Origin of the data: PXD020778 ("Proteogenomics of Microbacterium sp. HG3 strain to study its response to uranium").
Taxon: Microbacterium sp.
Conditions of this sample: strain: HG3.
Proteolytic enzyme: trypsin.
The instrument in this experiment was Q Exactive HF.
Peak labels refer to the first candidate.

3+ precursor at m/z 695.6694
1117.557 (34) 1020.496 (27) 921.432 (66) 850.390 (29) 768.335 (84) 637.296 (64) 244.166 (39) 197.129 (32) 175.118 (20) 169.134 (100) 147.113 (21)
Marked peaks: y_1 +K (147.113), y_2 +P (244.166), y_8 (850.390), y_9 +A (921.432), y_10 +V (1020.496), y_11 +P (1117.557), b_6 (637.296), b_7 +M (768.335), PV-28 internal (169.134), PV internal (197.129)
Potential peptides:
1. HGVDEVMLSPVAGAYDAEPK [probable, 90%]
Formula: C91H141N23O31S | Share of listed intensity explained: 96% | Bonds covered: 8 of 19 | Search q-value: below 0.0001 | Order not shown by the fragments: H1-V6, L8-S9, G13-E18